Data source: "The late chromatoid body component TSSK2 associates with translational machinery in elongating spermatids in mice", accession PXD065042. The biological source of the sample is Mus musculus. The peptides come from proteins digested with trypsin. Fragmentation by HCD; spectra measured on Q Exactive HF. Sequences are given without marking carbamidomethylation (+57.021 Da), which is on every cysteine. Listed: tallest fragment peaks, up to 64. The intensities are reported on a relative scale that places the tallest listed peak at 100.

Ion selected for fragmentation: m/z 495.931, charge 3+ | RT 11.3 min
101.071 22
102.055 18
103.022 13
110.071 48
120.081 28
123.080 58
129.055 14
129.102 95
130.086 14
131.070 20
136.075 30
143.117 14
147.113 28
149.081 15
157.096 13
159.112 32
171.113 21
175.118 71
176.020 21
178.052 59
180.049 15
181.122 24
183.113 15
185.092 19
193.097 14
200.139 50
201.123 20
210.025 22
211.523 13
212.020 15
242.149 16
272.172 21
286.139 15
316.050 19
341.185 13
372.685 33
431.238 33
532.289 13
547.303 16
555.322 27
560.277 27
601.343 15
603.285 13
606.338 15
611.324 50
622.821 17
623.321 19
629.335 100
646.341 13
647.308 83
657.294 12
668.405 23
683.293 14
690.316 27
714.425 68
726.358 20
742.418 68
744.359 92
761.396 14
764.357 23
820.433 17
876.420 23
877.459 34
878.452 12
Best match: RLQGSSLPSEAANR
Chance of being right: 0.90
Calculated monoisotopic mass: 1484.7696 Da; Intensity explained: 37%; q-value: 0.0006; Organism: Mus musculus
Matched peaks:
101.071,immonium Q
102.055,immonium E
175.118,y1
372.685,y7 2+
431.238,y4
560.277,y5
601.343,a6
611.324,b6-H2O
629.335,b6
647.308,y6
714.425,a7
742.418,b7
744.359,y7